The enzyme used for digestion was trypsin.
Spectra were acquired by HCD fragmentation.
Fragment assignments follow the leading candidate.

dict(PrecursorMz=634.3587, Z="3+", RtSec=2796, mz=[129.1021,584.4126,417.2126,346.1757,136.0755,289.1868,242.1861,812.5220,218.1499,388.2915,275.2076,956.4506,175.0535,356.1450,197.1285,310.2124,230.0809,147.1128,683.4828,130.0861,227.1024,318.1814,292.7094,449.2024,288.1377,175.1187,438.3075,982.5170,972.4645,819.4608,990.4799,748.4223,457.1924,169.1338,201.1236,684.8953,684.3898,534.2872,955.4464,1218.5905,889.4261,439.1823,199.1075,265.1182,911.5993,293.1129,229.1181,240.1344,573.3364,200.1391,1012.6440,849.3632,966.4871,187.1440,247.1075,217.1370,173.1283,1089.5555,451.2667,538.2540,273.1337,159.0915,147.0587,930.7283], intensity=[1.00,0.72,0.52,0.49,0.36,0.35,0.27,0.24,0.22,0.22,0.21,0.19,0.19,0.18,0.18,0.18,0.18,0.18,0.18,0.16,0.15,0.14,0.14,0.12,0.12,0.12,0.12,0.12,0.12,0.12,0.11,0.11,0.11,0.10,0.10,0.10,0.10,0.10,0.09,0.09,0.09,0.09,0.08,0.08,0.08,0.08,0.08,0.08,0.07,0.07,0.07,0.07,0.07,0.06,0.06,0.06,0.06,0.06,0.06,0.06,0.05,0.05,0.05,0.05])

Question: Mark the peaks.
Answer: 147.1128 = y1 +K | 275.2076 = y2 +K | 388.2915 = y3 +L | 584.4126 = y5 +PV | 292.7094 = y5++ | 683.4828 = y6 +V | 812.5220 = y7 +E | 911.5993 = y8 +V | 1012.6440 = y9 +T | 684.3898 = y12++ +PEE | 242.1861 = b2 +LK | 534.2872 = b4 +YE | 889.4261 = b7 +PEE | 990.4799 = b8 +T | 1089.5555 = b9 +V | 1218.5905 = b10 +E | 129.1021 = y1-H2O | 130.0861 = y1-NH3 | 972.4645 = b8-H2O | 310.2124 = internal-PVL | 356.1450 = internal-EPE | 438.3075 = internal-PVLK | 457.1924 = internal-PEET | 136.0755 = Y immonium | 684.8953 = y12++ isotope

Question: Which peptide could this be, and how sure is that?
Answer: LKYEPEETVEVPVLKK, 99%

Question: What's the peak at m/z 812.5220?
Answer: Assignment for m/z 812.5220: y7, i.e. the last 7 residues (EVPVLKK), charge 1+.

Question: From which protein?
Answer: Protein Spindly (SPDL1, Q96EA4), residues 436 to 451.

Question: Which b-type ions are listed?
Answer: b2, b4, b7, b8, b9 and b10.